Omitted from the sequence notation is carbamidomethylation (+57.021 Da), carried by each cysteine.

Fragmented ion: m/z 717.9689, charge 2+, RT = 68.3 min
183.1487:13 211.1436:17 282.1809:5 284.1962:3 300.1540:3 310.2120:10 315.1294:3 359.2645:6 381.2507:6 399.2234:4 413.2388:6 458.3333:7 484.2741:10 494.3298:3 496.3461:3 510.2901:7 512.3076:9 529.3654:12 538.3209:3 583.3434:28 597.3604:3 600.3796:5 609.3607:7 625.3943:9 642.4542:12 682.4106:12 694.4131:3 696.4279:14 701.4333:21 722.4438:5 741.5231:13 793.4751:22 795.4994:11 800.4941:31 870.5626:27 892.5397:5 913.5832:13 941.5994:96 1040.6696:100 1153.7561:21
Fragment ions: 1040.6696 = y10, 941.5994 = y9, 870.5626 = y8, 793.4751 = b8, 1153.7561 = y11, 211.1436 = int. PL, 741.5231 = y7, 183.1487 = int. PL-CO, 529.3654 = y5, 642.4542 = y6, 310.2120 = int. PLV, 458.3333 = y4, 609.3607 = int. PLVAEV, 510.2901 = int. PLVAE, 359.2645 = y3, 413.2388 = int. LVAE, 381.2507 = int. APLV, 282.1809 = b3, 399.2234 = int. VAEV, 300.1540 = int. VAE, 284.1962 = int. LVA, 694.4131 = b7, 494.3298 = b5
Best candidate: LAPLVAEVLAVLVK (confidence 98%)
Elemental formula: C69H123N15O17; Calculated monoisotopic mass: 1433.9221 Da; Explained intensity: 69%; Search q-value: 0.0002; From protein: TOG domain-containing protein (PPAR00522_LOCUS16125, A0A7S0VCH6); Precursor neutral mass: 1433.923 Da

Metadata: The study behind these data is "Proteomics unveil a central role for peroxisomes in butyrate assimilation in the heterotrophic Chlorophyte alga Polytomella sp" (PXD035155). Sample: Polytomella sp. SAG 198.80. Conditions of this sample: strain: SAG 198.80; material: cells; medium: HBP medium with butyrate (1 gC/L); time: exponential growth phase. Protein cleavage by trypsin. Spectrometer: Q Exactive HF.